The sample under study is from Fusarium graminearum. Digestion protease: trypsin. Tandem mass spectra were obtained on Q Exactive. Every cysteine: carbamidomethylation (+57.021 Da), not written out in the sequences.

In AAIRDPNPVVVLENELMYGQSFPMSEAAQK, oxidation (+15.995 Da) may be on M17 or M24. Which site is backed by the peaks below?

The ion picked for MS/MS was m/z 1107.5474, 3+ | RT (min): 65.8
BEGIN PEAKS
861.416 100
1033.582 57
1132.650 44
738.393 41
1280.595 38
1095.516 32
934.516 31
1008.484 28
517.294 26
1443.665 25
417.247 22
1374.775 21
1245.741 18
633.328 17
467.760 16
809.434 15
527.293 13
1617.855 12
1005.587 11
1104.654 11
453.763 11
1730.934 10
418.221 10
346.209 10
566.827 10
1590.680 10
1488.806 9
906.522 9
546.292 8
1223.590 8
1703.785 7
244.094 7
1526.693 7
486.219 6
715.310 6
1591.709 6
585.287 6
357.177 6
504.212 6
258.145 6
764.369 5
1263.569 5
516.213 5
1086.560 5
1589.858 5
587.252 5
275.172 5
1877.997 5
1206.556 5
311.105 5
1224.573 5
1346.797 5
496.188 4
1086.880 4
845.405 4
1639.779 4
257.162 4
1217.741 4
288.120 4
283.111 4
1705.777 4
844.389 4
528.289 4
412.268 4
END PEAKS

AAIRDPNPVVVLENELM(ox)YGQSFPMSEAAQK, with M17 as the site. Judged by y8 at 861.416, y10 at 1095.516 and y12 at 1280.595, the fit is to M17 and not to M24.

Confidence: 0.99
Ions assigned:
- int. EN, 244.094
- y2-H2O, 257.162
- y2-NH3, 258.145
- y2, 275.172
- int. M(ox)Y-CO, 283.111
- int. SEA, 288.120
- int. M(ox)Y, 311.105
- y3, 346.209
- int. LEN, 357.177
- b4, 412.268
- y4, 417.247
- b8++, 418.221
- b9++, 467.760
- int. LENE, 486.219
- int. M(ox)YGQ, 496.188
- int. NELM(ox), 504.212
- int. PMSEA, 516.213
- b10++, 517.294
- b5, 527.293
- y5, 546.292
- b11++, 566.827
- int. PMSEAA, 587.252
- y6, 633.328
- b7, 738.393
- y7, 764.369
- b15++, 809.434
- y8-NH3, 844.389
- y8, 861.416
- a9, 906.522
- b9, 934.516
- a10, 1005.587
- y9, 1008.484
- b10, 1033.582
- y10, 1095.516
- a11, 1104.654
- b11, 1132.650
- y11-NH3, 1206.556
- a12, 1217.741
- y11, 1223.590
- b12, 1245.741
- y12-NH3, 1263.569
- y12, 1280.595
- b13, 1374.775
- y13, 1443.665
- b14, 1488.806
- y14-CH4SO, 1526.693
- y14, 1590.680
- b15, 1617.855
- y15-CH4SO, 1639.779
- y15, 1703.785
- b16, 1730.934
- b17, 1877.997